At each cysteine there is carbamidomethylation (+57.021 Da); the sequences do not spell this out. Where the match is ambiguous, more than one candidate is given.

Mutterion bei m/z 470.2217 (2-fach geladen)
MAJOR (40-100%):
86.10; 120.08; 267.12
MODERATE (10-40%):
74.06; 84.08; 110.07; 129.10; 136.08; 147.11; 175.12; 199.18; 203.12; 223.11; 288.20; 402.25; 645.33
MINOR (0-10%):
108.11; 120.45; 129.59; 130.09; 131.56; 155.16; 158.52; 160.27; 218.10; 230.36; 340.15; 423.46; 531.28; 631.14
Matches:
1. M[+15.9949]FNENIR (prob. 0.99)
Formula: C39H62N12O13S; Monoisotopic mass: 938.4280 Da; Precursor mass error: +0.9 ppm; Bonds covered: 4 of 6; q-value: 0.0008; Observed mass: 938.429 Da; Residues whose order the peaks leave open: M1-F2, N3-E4
Peak labels: 86.10 (Imm-L/I) | 120.08 (Imm-F) | 175.12 (y1) | 267.12 (a2) | 288.20 (y2) | 402.25 (y3) | 645.33 (y5)

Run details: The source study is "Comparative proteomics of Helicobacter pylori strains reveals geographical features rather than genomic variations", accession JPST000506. The sample: organism: Helicobacter pylori. Digestion protease: trypsin.